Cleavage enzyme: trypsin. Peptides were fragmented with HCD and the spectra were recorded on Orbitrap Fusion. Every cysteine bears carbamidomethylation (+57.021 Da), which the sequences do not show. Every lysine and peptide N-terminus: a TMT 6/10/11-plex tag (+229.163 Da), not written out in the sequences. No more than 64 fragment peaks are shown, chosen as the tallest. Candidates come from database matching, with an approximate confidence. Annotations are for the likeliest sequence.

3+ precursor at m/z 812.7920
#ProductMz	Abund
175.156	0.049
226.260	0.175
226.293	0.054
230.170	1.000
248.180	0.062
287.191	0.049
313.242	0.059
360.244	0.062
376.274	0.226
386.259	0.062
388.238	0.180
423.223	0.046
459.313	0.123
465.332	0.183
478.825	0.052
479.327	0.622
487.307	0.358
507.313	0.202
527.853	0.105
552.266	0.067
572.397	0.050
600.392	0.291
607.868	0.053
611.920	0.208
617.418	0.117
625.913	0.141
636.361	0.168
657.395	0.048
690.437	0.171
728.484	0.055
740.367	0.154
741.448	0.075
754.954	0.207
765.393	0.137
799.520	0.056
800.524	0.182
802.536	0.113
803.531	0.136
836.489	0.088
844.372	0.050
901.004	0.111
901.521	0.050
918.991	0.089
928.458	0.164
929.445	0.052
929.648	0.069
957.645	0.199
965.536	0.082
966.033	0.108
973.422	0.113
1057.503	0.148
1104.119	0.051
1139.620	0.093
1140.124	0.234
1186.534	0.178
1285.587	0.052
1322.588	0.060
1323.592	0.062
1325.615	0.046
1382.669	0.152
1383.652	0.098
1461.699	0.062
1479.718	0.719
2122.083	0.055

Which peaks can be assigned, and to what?
- tag ion, 230.170
- y10+, 1479.718
- b5++, 479.327
- b3+, 487.307
- b4+, 600.392
- y1+, 376.274
- b10++, 754.954
- y2+, 507.313
- b5+, 957.645
- b2+, 388.238
- y7+, 1186.534
- b9++, 690.437
- y3+, 636.361
- y5+, 928.458
- y10++, 740.367
- y9+, 1382.669
- y6+, 1057.503
- b8++, 625.913
- y4+, 765.393
- a3+, 459.313
- b12++, 901.004
- b13++ isotope, 966.033
- b6++, 527.853
- y11++, 918.991
- b11++, 836.489
- b13++, 965.536
- a5+, 929.648
- internal PPVEE, 552.266
- a2+, 360.244
- y10-H2O+, 1461.699
- a4+, 572.397
- b1+, 287.191
- internal PPVE, 423.223

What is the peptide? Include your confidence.
GTVIKPPVEEYEEMK
Estimated confidence: very high

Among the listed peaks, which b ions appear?
b1, b2, b3, b4, b5, b6, b8, b9, b10, b11, b12 and b13.

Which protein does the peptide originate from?
Ankycorbin (RAI14, Q9P0K7), residues 566 to 580.